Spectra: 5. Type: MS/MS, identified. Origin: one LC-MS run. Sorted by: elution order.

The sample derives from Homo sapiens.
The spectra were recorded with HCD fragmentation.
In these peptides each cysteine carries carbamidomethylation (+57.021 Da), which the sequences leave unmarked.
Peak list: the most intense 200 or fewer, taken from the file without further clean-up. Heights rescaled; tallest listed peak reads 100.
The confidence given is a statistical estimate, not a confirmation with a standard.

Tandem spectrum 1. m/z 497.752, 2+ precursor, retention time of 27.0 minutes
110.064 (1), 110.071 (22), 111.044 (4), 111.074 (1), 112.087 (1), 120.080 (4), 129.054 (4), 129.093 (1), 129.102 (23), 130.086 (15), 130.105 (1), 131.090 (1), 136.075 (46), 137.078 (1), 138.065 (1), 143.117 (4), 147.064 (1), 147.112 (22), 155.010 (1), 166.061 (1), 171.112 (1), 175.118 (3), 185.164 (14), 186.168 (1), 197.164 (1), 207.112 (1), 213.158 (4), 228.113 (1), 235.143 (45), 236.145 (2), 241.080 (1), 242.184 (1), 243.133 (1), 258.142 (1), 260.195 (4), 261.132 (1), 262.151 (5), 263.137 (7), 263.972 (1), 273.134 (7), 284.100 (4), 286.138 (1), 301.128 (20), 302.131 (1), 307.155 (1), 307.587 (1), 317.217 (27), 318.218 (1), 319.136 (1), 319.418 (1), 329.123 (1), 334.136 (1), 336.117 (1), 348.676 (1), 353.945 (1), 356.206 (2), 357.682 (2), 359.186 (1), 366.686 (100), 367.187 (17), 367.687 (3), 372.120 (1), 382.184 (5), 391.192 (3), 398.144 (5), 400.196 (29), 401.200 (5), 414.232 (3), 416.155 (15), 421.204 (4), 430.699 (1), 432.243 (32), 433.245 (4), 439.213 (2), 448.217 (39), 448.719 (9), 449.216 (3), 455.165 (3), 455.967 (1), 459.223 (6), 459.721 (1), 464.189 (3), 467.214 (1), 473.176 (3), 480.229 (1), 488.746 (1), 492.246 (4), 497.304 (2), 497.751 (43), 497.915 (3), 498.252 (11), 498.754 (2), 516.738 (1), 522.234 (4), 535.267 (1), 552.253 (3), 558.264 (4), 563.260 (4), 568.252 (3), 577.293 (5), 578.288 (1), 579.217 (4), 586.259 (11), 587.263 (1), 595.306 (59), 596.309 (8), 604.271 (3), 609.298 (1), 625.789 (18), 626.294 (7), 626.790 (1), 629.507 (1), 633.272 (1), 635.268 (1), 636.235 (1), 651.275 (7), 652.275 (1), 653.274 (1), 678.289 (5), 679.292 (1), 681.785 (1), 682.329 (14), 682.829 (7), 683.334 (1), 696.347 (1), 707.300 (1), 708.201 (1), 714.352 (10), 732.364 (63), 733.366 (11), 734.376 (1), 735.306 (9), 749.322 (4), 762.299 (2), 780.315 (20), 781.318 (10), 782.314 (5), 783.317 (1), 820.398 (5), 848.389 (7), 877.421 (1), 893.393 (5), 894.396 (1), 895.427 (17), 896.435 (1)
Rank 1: VYHYN[Deamidated]GLK
Confidence in the match: 0.99
Other possibilities: nothing close
Modifications: deamidation on N5
Share of listed intensity explained: 74%
What each peak is: [(366.686, "y6++"), (732.364, "y6"), (595.306, "y5"), (136.075, "Y immonium"), (235.143, "a2"), (497.751, "precursor++"), (448.217, "y7++"), (432.243, "y4"), (400.196, "b3"), (317.217, "y3"), (129.102, "y1-H2O"), (110.071, "H immonium"), (147.112, "y1"), (301.128, "internal YH"), (895.427, "y7"), (367.187, "y6++ M+1"), (416.155, "internal HYN[Deamidated]"), (130.086, "y1-NH3"), (498.252, "precursor++ M+1"), (733.366, "y6 M+1"), (735.306, "b6"), (448.719, "y7++ M+1"), (596.309, "y5 M+1"), (848.389, "b7"), (273.134, "internal YH-CO"), (263.137, "b2"), (382.184, "b3-H2O"), (401.200, "b3 M+1"), (678.289, "b5"), (820.398, "a7"), (260.195, "y2"), (433.245, "y4 M+1"), (579.217, "internal YHYN[Deamidated]"), (143.117, "internal GL-CO"), (563.260, "b4"), (464.189, "internal YHY"), (414.232, "y4-H2O"), (473.176, "internal HYN[Deamidated]G"), (367.687, "y6++ M+2"), (236.145, "a2 M+1"), (498.754, "precursor++ M+2"), (896.435, "y7 M+1"), (302.131, "internal YH M+1"), (137.078, "Y immonium M+1"), (336.117, "internal YN[Deamidated]G"), (535.267, "a4"), (488.746, "precursor-H2O++"), (318.218, "y3 M+1"), (242.184, "y2-H2O"), (171.112, "internal GL"), (734.376, "y6 M+2"), (286.138, "internal N[Deamidated]GL"), (679.292, "b5 M+1"), (130.105, "y1-H2O M+1"), (111.074, "H immonium M+1"), (131.090, "y1-NH3 M+1")]

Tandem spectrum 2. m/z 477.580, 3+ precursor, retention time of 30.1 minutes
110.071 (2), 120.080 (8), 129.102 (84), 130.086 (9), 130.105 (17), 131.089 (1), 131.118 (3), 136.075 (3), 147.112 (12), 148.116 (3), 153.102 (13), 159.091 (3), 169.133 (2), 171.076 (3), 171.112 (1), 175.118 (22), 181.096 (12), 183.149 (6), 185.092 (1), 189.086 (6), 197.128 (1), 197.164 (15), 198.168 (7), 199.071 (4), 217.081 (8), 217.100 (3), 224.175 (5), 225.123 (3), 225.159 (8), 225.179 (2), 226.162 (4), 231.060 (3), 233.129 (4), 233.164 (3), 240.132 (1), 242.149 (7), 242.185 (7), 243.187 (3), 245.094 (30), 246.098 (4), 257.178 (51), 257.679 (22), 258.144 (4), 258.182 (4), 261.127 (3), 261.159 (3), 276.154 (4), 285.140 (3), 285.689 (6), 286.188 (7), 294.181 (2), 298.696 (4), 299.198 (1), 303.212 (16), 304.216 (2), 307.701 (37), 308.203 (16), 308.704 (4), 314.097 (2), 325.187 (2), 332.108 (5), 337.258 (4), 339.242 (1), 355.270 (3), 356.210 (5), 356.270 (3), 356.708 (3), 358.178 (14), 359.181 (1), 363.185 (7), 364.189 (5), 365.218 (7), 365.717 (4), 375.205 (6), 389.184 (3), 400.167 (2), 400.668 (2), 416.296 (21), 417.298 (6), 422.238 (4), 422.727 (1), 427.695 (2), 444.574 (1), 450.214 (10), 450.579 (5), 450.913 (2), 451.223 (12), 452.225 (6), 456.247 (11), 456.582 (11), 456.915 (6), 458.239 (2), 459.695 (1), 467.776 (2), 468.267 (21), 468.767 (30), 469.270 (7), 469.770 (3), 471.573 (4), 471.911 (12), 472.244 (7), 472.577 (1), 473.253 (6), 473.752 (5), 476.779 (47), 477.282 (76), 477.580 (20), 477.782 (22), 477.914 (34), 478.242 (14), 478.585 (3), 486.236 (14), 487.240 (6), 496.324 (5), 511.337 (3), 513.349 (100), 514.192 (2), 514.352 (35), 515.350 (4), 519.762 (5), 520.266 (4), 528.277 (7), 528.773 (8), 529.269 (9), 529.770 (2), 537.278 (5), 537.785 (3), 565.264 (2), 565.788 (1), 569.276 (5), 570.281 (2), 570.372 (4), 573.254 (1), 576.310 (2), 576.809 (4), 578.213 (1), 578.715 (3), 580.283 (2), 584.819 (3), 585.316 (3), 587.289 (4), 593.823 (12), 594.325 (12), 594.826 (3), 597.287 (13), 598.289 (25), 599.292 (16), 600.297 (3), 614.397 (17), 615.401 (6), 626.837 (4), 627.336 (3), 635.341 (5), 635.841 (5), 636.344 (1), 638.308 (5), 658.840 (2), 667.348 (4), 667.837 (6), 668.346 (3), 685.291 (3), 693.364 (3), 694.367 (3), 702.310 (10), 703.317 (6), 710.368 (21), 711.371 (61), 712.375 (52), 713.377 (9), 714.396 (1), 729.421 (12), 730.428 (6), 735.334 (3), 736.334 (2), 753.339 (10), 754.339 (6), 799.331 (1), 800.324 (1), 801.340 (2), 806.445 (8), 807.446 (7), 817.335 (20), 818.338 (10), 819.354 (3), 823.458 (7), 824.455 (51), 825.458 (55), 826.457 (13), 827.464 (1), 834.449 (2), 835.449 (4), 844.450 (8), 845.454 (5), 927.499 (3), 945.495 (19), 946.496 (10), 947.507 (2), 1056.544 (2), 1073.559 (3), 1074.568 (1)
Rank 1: PM[Oxidation]LQTDDTPIKR
Confidence in the match: 0.99
Other possibilities: nothing close
Modifications: oxidation on M2
Share of listed intensity explained: 44%
What each peak is: [(513.349, "y4"), (257.178, "y4++"), (307.701, "y5++"), (514.352, "y4 M+1"), (245.094, "b2"), (257.679, "y4++ M+1"), (175.118, "y1"), (416.296, "y3"), (477.580, "precursor+++"), (817.335, "b7"), (945.495, "y8"), (614.397, "y5"), (303.212, "y2"), (308.203, "y5++ M+1"), (358.178, "b3"), (486.236, "b4"), (181.096, "b2-CH4SO"), (729.421, "y6"), (594.325, "y10++ M+1"), (593.823, "y10++"), (456.582, "precursor-CH4SO+++ M+1"), (456.247, "precursor-CH4SO+++"), (946.496, "y8 M+1"), (818.338, "b7 M+1"), (753.339, "b7-CH4SO"), (702.310, "b6"), (529.269, "y9-NH3++ M+1"), (528.773, "y9-NH3++"), (844.450, "y7"), (217.081, "internal TD"), (242.149, "internal LQ"), (286.188, "y2-NH3"), (528.277, "y9-H2O++"), (242.185, "internal IK"), (365.218, "y6++"), (487.240, "b4 M+1"), (189.086, "internal TD-CO"), (456.915, "precursor-CH4SO+++ M+2"), (703.317, "b6 M+1"), (473.253, "y8++"), (754.339, "b7-CH4SO M+1"), (615.401, "y5 M+1"), (730.428, "y6 M+1"), (417.298, "y3 M+1"), (332.108, "internal TDD"), (569.276, "b5-H2O"), (537.278, "y9++"), (496.324, "y4-NH3"), (356.210, "y6-H2O++"), (638.308, "b6-CH4SO"), (473.752, "y8++ M+1"), (845.454, "y7 M+1"), (471.573, "precursor-H2O+++"), (246.098, "b2 M+1"), (587.289, "b5"), (233.129, "internal M[Oxidation]L-CO"), (515.350, "y4 M+2"), (422.238, "b4-CH4SO"), (258.182, "y4++ M+2"), (298.696, "y5-H2O++"), (308.704, "y5++ M+2"), (365.717, "y6++ M+1"), (199.071, "internal TD-H2O"), (594.826, "y10++ M+2"), (1073.559, "y9"), (231.060, "internal DD"), (585.316, "y10-H2O++ M+1"), (356.708, "y6-H2O++ M+1"), (217.100, "a2"), (389.184, "internal M[Oxidation]LQ"), (537.785, "y9++ M+1"), (243.187, "internal IK M+1"), (261.127, "internal M[Oxidation]L"), (584.819, "y10-H2O++"), (529.770, "y9-NH3++ M+2"), (304.216, "y2 M+1"), (294.181, "b3-CH4SO"), (947.507, "y8 M+2"), (314.097, "internal TDD-H2O"), (458.239, "a4"), (570.281, "b5-H2O M+1"), (799.331, "b7-H2O"), (299.198, "y5-H2O++ M+1"), (1074.568, "y9 M+1"), (422.727, "y7++"), (359.181, "b3 M+1")]

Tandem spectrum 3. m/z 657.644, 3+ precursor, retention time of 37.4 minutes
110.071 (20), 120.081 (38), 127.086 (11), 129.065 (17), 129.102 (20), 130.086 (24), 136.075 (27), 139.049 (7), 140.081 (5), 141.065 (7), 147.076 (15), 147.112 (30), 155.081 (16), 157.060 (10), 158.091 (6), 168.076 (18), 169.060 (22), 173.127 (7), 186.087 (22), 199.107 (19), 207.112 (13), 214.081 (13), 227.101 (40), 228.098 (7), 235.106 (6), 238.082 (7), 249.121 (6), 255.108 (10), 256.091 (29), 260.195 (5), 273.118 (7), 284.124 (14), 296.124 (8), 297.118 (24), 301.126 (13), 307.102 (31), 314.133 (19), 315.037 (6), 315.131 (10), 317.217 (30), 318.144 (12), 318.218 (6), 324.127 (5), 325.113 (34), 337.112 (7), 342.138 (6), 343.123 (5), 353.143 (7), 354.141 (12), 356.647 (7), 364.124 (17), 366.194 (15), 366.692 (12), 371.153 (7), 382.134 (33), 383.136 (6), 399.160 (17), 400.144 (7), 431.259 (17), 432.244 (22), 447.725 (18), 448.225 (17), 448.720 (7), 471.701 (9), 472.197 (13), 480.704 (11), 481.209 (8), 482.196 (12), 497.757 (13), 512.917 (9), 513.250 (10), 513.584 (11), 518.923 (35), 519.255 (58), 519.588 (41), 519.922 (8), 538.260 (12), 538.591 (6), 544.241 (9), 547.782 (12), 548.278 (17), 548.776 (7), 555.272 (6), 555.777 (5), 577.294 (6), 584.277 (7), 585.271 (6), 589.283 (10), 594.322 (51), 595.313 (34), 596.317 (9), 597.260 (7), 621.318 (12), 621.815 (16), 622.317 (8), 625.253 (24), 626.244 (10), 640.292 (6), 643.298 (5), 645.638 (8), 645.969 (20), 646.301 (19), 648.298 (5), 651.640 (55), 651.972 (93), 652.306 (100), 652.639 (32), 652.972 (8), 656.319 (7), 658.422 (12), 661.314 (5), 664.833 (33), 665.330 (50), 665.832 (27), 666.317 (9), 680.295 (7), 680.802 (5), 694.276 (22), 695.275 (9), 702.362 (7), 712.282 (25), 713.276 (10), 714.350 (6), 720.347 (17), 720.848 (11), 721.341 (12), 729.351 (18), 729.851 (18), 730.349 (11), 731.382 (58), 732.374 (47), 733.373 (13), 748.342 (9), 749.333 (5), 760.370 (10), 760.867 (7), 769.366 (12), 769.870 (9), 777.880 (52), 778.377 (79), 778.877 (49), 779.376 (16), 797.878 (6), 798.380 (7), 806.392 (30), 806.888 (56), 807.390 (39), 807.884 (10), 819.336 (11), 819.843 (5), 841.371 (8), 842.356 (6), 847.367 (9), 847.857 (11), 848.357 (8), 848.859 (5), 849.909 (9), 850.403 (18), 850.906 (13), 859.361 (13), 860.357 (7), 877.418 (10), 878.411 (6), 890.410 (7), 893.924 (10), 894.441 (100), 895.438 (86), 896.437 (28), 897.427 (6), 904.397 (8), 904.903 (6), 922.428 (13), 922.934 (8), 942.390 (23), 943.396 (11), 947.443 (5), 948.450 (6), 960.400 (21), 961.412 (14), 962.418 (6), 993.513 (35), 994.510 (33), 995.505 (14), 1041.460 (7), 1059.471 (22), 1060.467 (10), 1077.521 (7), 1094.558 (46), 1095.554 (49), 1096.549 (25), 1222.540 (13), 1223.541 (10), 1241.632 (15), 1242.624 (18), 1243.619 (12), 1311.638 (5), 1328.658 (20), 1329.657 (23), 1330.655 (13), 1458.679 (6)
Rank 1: QGSSGPESFTVYHYNGLK
Confidence in the match: 0.99
Other possibilities: nothing close
Modifications: none
Share of listed intensity explained: 68%
What each peak is: [(894.441, "y7"), (652.306, "precursor-NH3+++ M+1"), (651.972, "precursor-NH3+++"), (895.438, "y7 M+1"), (778.377, "y13++ M+1"), (731.382, "y6"), (806.888, "y14++ M+1"), (651.640, "precursor-H2O+++"), (777.880, "y13++"), (594.322, "y5"), (665.330, "y11++ M+1"), (778.877, "y13++ M+2"), (1095.554, "y9 M+1"), (1094.558, "y9"), (227.101, "internal PE"), (807.390, "y14++ M+2"), (120.081, "F immonium"), (993.513, "y8"), (994.510, "y8 M+1"), (664.833, "y11++"), (652.639, "precursor-NH3+++ M+2"), (806.392, "y14++"), (317.217, "y3"), (147.112, "y1"), (256.091, "b3-NH3"), (896.437, "y7 M+2"), (136.075, "Y immonium"), (665.832, "y11++ M+2"), (712.282, "b8-H2O"), (1096.549, "y9 M+2"), (625.253, "b7-H2O"), (130.086, "y1-NH3"), (1329.657, "y11 M+1"), (169.060, "b2-NH3"), (186.087, "b2"), (1059.471, "b11-H2O"), (960.400, "b10-H2O"), (110.071, "H immonium"), (1328.658, "y11"), (129.102, "y1-H2O"), (199.107, "internal PE-CO"), (314.133, "internal PES"), (168.076, "b2-H2O"), (447.725, "y7++"), (729.851, "y12++ M+1"), (729.351, "y12++"), (399.160, "b5-H2O"), (431.259, "y4"), (448.225, "y7++ M+1"), (720.347, "y12-H2O++"), (621.815, "y10++ M+1"), (155.081, "internal GP"), (779.376, "y13++ M+3"), (1241.632, "y10"), (366.194, "y6++"), (284.124, "internal GPE"), (961.412, "b10-H2O M+1"), (995.505, "y8 M+2"), (1330.655, "y11 M+2"), (1222.540, "b12-H2O"), (859.361, "b9-H2O"), (301.126, "internal YH"), (207.112, "internal SF-CO"), (621.318, "y10++"), (366.692, "y6++ M+1"), (769.366, "y13-NH3++"), (547.782, "y9++"), (127.086, "internal GP-CO"), (730.349, "y12++ M+2"), (720.848, "y12-H2O++ M+1"), (819.336, "b15-NH3++"), (847.857, "b16-NH3++"), (255.108, "b3-H2O"), (877.418, "y7-NH3"), (713.276, "b8-NH3"), (626.244, "b7-NH3"), (1223.541, "b12-H2O M+1"), (1060.467, "b11-H2O M+1"), (769.870, "y13-NH3++ M+1"), (847.367, "b16-H2O++"), (849.909, "y15++"), (848.357, "b16-NH3++ M+1"), (296.124, "internal PES-H2O"), (622.317, "y10++ M+2"), (904.397, "b17-NH3++"), (652.972, "precursor-NH3+++ M+3"), (371.153, "internal SGPE"), (400.144, "b5-NH3"), (860.357, "b9-H2O M+1"), (798.380, "y14-NH3++ M+1"), (273.118, "b3"), (680.295, "b13-H2O++"), (714.350, "y6-NH3"), (249.121, "internal FT"), (158.091, "a2"), (318.218, "y3 M+1"), (797.878, "y14-NH3++"), (577.294, "y5-NH3"), (904.903, "b17-NH3++ M+1"), (342.138, "b4-H2O"), (962.418, "b10-H2O M+2"), (235.106, "internal SF"), (260.195, "y2"), (848.859, "b16-NH3++ M+2"), (819.843, "b15-NH3++ M+1"), (1311.638, "y11-NH3"), (661.314, "internal PESFTV"), (680.802, "b13-H2O++ M+1"), (343.123, "b4-NH3")]

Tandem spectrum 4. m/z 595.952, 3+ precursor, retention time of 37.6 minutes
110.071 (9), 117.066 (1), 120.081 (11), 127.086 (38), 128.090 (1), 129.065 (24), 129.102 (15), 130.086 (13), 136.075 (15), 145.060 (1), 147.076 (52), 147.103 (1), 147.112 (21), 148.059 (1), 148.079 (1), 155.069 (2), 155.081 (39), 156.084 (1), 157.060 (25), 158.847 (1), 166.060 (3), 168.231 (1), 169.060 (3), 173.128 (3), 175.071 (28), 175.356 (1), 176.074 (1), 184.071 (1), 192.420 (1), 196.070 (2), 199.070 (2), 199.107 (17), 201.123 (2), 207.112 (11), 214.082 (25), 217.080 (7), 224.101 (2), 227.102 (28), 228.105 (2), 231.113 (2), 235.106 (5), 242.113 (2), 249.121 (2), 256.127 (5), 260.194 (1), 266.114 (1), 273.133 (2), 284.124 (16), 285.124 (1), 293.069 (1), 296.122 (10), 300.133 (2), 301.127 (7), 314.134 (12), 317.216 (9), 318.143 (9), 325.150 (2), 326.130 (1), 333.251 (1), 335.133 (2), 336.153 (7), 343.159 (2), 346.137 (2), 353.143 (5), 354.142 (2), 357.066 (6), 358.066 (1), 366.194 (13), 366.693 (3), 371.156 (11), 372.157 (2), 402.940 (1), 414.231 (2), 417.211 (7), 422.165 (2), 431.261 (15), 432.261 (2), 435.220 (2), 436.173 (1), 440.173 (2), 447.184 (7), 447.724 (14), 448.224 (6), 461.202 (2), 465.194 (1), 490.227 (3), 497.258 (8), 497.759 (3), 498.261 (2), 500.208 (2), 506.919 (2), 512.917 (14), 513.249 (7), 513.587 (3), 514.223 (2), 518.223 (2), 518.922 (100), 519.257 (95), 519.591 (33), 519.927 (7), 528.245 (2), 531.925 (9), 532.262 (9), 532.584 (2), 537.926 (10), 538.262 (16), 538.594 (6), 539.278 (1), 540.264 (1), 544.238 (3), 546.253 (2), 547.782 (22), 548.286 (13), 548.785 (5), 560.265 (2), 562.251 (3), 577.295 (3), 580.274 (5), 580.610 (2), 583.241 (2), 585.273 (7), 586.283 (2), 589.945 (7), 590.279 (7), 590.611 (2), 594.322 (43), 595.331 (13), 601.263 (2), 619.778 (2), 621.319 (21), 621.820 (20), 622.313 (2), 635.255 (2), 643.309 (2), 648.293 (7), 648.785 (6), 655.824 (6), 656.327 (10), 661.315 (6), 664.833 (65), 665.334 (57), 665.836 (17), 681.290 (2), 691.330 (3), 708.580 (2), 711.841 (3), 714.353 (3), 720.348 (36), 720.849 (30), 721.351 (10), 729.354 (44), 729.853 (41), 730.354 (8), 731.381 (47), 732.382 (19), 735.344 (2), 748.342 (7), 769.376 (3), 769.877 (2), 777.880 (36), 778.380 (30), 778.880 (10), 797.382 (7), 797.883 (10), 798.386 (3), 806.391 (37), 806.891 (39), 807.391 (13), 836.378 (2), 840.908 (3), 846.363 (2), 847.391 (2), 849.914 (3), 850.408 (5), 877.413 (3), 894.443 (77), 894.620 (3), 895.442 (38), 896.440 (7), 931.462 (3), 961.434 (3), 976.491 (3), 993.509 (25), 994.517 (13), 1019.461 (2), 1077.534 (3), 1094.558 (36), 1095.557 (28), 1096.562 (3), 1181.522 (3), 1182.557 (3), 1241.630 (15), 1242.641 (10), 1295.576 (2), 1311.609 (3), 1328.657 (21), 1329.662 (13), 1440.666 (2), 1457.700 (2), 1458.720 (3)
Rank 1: SSGPESFTVYHYNGLK
Confidence in the match: 0.99
Other possibilities: nothing close
Modifications: none
Share of listed intensity explained: 88%
What each peak is: [(518.922, "y13+++"), (519.257, "y13+++ M+1"), (894.443, "y7"), (664.833, "y11++"), (665.334, "y11++ M+1"), (147.076, "a2"), (731.381, "y6"), (729.354, "y12++"), (594.322, "y5"), (729.853, "y12++ M+1"), (806.891, "y14++ M+1"), (155.081, "internal GP"), (895.442, "y7 M+1"), (127.086, "internal GP-CO"), (806.391, "y14++"), (1094.558, "y9"), (720.348, "y12-H2O++"), (777.880, "y13++"), (519.591, "y13+++ M+2"), (720.849, "y12-H2O++ M+1"), (778.380, "y13++ M+1"), (1095.557, "y9 M+1"), (227.102, "internal PE"), (175.071, "b2"), (157.060, "b2-H2O"), (993.509, "y8"), (214.082, "b3-H2O"), (547.782, "y9++"), (621.319, "y10++"), (147.112, "y1"), (1328.657, "y11"), (621.820, "y10++ M+1"), (732.382, "y6 M+1"), (199.107, "internal PE-CO"), (665.836, "y11++ M+2"), (538.262, "y14+++ M+1"), (284.124, "internal GPE"), (431.261, "y4"), (129.102, "y1-H2O"), (136.075, "Y immonium"), (1241.630, "y10"), (447.724, "y7++"), (807.391, "y14++ M+2"), (994.517, "y8 M+1"), (1329.662, "y11 M+1"), (130.086, "y1-NH3"), (595.331, "y5 M+1"), (548.286, "y9++ M+1"), (366.194, "y6++"), (314.134, "internal PES"), (120.081, "F immonium"), (371.156, "internal SGPE"), (207.112, "internal SF-CO"), (537.926, "y14+++"), (797.883, "y14-NH3++"), (721.351, "y12-H2O++ M+2"), (778.880, "y13++ M+2"), (656.327, "y11-H2O++ M+1"), (296.122, "internal PES-H2O"), (1242.641, "y10 M+1"), (317.216, "y3"), (110.071, "H immonium"), (318.143, "internal SFT-H2O"), (730.354, "y12++ M+2"), (497.258, "y8++"), (301.127, "internal YH"), (217.080, "internal ES"), (590.279, "precursor-H2O+++ M+1"), (336.153, "internal SFT"), (589.945, "precursor-H2O+++"), (797.382, "y14-H2O++"), (519.927, "y13+++ M+3"), (896.440, "y7 M+2"), (655.824, "y11-H2O++"), (448.224, "y7++ M+1"), (661.315, "internal PESFTV"), (538.594, "y14+++ M+2"), (235.106, "internal SF"), (850.408, "y15++ M+1"), (548.785, "y9++ M+2"), (562.251, "internal PESFT"), (849.914, "y15++"), (1096.562, "y9 M+2"), (1077.534, "y9-NH3"), (366.693, "y6++ M+1"), (976.491, "y8-NH3"), (714.353, "y6-NH3"), (497.759, "y8++ M+1"), (877.413, "y7-NH3"), (840.908, "y15-H2O++"), (577.295, "y5-NH3"), (798.386, "y14-NH3++ M+1"), (173.128, "internal TV-CO"), (1457.700, "y12"), (335.133, "internal YNG"), (435.220, "internal SFTV"), (1440.666, "y12-NH3"), (201.123, "internal TV"), (273.133, "internal YH-CO"), (590.611, "precursor-H2O+++ M+2"), (432.261, "y4 M+1"), (228.105, "internal PE M+1"), (498.261, "y8++ M+2"), (372.157, "internal SGPE M+1"), (231.113, "internal FT-H2O"), (440.173, "b5-H2O"), (224.101, "internal SGP-H2O"), (414.231, "y4-NH3"), (199.070, "internal ES-H2O"), (461.202, "internal PESF"), (242.113, "internal SGP"), (249.121, "internal FT"), (266.114, "internal GPE-H2O"), (176.074, "b2 M+1"), (465.194, "internal ESFT"), (260.194, "y2"), (128.090, "internal GP-CO M+1"), (145.060, "internal SG"), (156.084, "internal GP M+1"), (117.066, "internal SG-CO")]

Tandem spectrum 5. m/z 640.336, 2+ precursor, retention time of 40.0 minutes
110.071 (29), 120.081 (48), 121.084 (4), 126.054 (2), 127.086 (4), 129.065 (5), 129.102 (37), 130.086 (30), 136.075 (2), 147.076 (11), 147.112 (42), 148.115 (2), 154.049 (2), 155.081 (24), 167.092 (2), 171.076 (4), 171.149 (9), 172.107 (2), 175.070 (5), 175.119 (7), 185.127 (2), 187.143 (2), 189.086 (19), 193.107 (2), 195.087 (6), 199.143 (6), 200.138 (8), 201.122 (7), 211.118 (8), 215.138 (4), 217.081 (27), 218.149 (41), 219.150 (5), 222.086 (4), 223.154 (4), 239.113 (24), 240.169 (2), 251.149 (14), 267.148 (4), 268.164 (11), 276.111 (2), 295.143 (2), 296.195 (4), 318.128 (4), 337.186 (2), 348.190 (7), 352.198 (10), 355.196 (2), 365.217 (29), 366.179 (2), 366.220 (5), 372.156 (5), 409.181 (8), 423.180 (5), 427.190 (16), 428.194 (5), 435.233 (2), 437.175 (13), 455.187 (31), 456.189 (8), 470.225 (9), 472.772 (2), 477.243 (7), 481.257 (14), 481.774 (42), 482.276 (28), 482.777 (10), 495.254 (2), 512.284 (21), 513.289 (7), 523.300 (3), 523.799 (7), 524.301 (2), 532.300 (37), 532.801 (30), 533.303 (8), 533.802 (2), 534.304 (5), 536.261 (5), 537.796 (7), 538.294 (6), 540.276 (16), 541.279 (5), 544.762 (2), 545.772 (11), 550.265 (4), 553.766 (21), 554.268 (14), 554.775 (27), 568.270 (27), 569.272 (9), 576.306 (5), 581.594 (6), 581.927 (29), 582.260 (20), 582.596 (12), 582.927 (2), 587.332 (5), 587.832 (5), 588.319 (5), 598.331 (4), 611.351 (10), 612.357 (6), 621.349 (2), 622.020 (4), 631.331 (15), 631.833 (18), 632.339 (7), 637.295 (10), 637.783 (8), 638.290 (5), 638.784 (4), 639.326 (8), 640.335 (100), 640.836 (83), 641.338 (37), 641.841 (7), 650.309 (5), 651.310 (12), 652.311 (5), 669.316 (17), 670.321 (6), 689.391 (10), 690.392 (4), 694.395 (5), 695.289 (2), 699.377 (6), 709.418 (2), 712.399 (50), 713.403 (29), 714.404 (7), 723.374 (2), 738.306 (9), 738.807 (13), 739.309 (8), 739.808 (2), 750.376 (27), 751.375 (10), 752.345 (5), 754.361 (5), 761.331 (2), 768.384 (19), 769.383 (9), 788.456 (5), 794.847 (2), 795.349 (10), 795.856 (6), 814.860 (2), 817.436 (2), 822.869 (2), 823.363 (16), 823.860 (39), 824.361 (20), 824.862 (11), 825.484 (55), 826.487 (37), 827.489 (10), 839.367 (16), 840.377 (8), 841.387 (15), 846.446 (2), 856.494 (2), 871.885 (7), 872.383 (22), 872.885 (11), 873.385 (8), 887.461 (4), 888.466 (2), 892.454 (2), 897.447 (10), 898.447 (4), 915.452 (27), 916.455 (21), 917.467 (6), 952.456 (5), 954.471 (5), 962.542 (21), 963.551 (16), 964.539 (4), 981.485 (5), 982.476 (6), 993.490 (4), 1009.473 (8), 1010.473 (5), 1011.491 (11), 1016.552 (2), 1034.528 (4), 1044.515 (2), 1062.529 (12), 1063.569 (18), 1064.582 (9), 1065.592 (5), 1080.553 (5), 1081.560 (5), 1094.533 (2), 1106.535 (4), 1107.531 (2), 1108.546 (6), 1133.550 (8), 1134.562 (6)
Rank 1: SETHLTVFFAK
Confidence in the match: 0.99
Other possibilities: nothing close
Modifications: none
Share of listed intensity explained: 64%
What each peak is: [(640.335, "precursor++"), (640.836, "precursor++ M+1"), (825.484, "y7"), (712.399, "y6"), (120.081, "F immonium"), (147.112, "y1"), (481.774, "y8++"), (218.149, "y2"), (641.338, "precursor++ M+2"), (826.487, "y7 M+1"), (532.300, "y9++"), (129.102, "y1-H2O"), (455.187, "b4"), (532.801, "y9++ M+1"), (130.086, "y1-NH3"), (110.071, "H immonium"), (713.403, "y6 M+1"), (365.217, "y3"), (482.276, "y8++ M+1"), (217.081, "b2"), (568.270, "b5"), (915.452, "b8"), (750.376, "b7-H2O"), (239.113, "internal TH"), (512.284, "y4"), (962.542, "y8"), (916.455, "b8 M+1"), (189.086, "a2"), (768.384, "b7"), (631.833, "precursor-H2O++ M+1"), (669.316, "b6"), (540.276, "a5"), (427.190, "a4"), (963.551, "y8 M+1"), (631.331, "precursor-H2O++"), (251.149, "internal HL"), (437.175, "b4-H2O"), (1062.529, "b9"), (651.310, "b6-H2O"), (751.375, "b7-H2O M+1"), (611.351, "y5"), (827.489, "y7 M+2"), (352.198, "internal THL"), (482.777, "y8++ M+2"), (897.447, "b8-H2O"), (769.383, "b7 M+1"), (569.272, "b5 M+1"), (1133.550, "b10"), (200.138, "y2-H2O"), (456.189, "b4 M+1"), (211.118, "internal TH-CO"), (533.303, "y9++ M+2"), (201.122, "y2-NH3"), (513.289, "y4 M+1"), (632.339, "precursor-H2O++ M+2"), (641.841, "precursor++ M+3"), (714.404, "y6 M+2"), (348.190, "y3-NH3"), (1134.562, "b10 M+1"), (670.321, "b6 M+1"), (612.357, "y5 M+1"), (366.220, "y3 M+1"), (652.311, "b6-H2O M+1"), (694.395, "y6-H2O"), (219.150, "y2 M+1"), (541.279, "a5 M+1"), (428.194, "a4 M+1"), (898.447, "b8-H2O M+1"), (223.154, "internal HL-CO"), (1034.528, "a9"), (267.148, "internal FF-CO"), (887.461, "a8"), (318.128, "b3"), (121.084, "F immonium M+1"), (215.138, "internal LT"), (550.265, "b5-H2O"), (148.115, "y1 M+1"), (1044.515, "b9-H2O"), (187.143, "internal LT-CO"), (472.772, "y8-H2O++"), (533.802, "y9++ M+3"), (495.254, "y4-NH3"), (295.143, "internal FF"), (888.466, "a8 M+1"), (366.179, "internal FFA")]